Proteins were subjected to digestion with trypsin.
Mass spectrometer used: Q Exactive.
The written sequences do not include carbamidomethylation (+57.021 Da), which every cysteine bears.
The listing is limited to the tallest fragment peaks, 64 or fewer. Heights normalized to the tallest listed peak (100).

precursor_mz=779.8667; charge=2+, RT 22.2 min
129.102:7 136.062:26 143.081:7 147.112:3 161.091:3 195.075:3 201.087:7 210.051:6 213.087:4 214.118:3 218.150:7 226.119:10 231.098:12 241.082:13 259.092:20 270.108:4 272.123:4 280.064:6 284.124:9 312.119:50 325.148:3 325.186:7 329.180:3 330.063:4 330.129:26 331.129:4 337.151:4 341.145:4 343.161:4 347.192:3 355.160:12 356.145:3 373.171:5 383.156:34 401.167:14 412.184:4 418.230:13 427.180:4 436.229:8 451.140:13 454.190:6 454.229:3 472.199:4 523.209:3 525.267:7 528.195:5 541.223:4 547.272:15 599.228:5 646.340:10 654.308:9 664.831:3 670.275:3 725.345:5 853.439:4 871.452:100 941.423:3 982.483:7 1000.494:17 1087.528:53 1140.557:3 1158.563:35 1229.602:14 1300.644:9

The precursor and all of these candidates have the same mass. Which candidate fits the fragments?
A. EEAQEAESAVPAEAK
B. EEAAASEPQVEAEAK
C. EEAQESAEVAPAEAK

Answer: B

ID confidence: 99%
Identified fragments:
ion	m/z
y1-H2O	129.102
AA internal	143.081
y1	147.112
EA internal	201.087
AAA internal	214.118
y2	218.150
PQ internal	226.119
a2	231.098
b2-H2O	241.082
b2	259.092
EAA internal	272.123
b3-H2O	312.119
PQV internal	325.186
y3-H2O	329.180
b3	330.129
EPQ-H2O internal	337.151
EAAA internal	343.161
y3	347.192
EPQ internal	355.160
a4	373.171
b4-H2O	383.156
b4	401.167
y4	418.230
y8++	436.229
b5-H2O	454.190
EPQV internal	454.229
b5	472.199
PQVEA internal	525.267
b6-H2O	541.223
y5	547.272
y6	646.340
PQVEAE internal	654.308
y8-H2O	853.439
y8	871.452
y9-H2O	982.483
y9	1000.494
y10	1087.528
y11-H2O	1140.557
y11	1158.563
y12	1229.602
y13	1300.644